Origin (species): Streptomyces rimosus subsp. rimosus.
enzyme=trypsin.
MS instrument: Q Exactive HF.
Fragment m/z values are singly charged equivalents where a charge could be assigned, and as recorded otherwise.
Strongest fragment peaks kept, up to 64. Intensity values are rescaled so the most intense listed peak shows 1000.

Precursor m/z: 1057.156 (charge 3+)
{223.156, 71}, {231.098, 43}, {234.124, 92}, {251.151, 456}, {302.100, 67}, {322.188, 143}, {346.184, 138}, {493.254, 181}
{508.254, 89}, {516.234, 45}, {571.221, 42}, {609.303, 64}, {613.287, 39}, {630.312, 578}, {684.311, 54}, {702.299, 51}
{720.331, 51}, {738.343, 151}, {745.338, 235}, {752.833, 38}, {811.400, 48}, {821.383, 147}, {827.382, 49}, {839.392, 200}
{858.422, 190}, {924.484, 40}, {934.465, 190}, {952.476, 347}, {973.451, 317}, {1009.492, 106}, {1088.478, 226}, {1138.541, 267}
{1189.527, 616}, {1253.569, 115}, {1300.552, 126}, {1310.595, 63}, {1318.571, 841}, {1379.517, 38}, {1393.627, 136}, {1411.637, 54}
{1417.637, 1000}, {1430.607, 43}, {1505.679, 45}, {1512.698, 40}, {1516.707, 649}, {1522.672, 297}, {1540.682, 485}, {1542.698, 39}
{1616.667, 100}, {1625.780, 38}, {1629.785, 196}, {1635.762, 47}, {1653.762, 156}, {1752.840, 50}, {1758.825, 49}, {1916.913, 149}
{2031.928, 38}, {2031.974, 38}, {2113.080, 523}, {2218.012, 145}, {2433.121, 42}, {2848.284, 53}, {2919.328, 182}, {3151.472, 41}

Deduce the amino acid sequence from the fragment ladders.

For the precursor at m/z 1057.156 in charge state 3+, the neutral mass is 3168.446 Da.

Stepping through the y ions from the C-terminus, beginning from water plus a proton (19.018):
y ion 346.184: +327.166 = an open gap
y ion 493.254: +147.070 = F
y ion 630.312: +137.058 = H
y ion 745.338: +115.026 = D
y ion 858.422: +113.084 = L/I
y ion 973.451: +115.029 = D
y ion 1088.478: +115.027 = D
y ion 1189.527: +101.049 = T
y ion 1318.571: +129.044 = E
y ion 1417.637: +99.066 = V
y ion 1516.707: +99.070 = V
y ion 1629.785: +113.078 = L/I
y ion 1758.825: +129.040 = E
y ion 1916.913: +158.088 = a gap that fits A + S, or G + T (order open)
y ion 2031.928: +115.015 = a mass that would fit D
y ion 2848.284: +816.356 = an open gap
y ion 2919.328: +71.044 = A
Intact peptide (MH+) less the final y ion: 250.13 = a gap that fits H + L/I (order open)

b-ion series, N-terminus onward, starting at 1.007 (a proton):
b2 251.151: +250.144 = a gap that fits H + L/I (order open)
b3 322.188: +71.037 = A
b ion 508.254: +186.066 = a gap that fits W, or A + D, or E + G (order open)
b ion 609.303: +101.049 = T
b ion 738.343: +129.040 = E
b ion 839.392: +101.049 = T
b ion 952.476: +113.084 = L/I
b ion 1009.492: +57.016 = G
b ion 1138.541: +129.049 = E
b ion 1253.569: +115.028 = a mass that would fit D
b ion 1310.595: +57.026 = G
b ion 1411.637: +101.042 = T
b ion 1540.682: +129.045 = E
b ion 1653.762: +113.080 = L/I
b ion 1752.840: +99.078 = V

Result: [250.144 Da]A[186.066 Da]TETLGE[115.028 Da]GTELVVETDDLDHF[327.166 Da], incomplete where a mass is shown. Read L as L or I.

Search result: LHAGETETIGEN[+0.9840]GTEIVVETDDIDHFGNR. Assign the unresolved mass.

- LH: calculated 250.143, observed 250.144
- GE: calculated 186.064, observed 186.066
- N[+0.9840]: calculated 115.027, observed 115.028
- GNR: calculated 327.166, observed 327.166
Its calculated mass is 3168.448 Da, and the precursor gives 3168.446.

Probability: 0.99
Fragment ions:
a2 223.156
int ET 231.098
b2 251.151
int GEN[+0.9840] 302.100
b3 322.188
y3 346.184
y4 493.254
b5 508.254
b6 609.303
y5-NH3 613.287
y5 630.312
b7-H2O 720.331
b7 738.343
y6 745.338
a8 811.400
b8-H2O 821.383
b16^2 827.382
b8 839.392
y7 858.422
a9 924.484
b9-H2O 934.465
b9 952.476
y8 973.451
b10 1009.492
y9 1088.478
b11 1138.541
y10 1189.527
b12 1253.569
y11-H2O 1300.552
b13 1310.595
y11 1318.571
b14-H2O 1393.627
b14 1411.637
y12 1417.637
y13 1516.707
b15-H2O 1522.672
b15 1540.682
a16 1625.780
y14 1629.785
b16-H2O 1635.762
b16 1653.762
b17 1752.840
y15 1758.825
y17 1916.913
y18 2031.928
y20 2218.012
y26 2848.284
y27 2919.328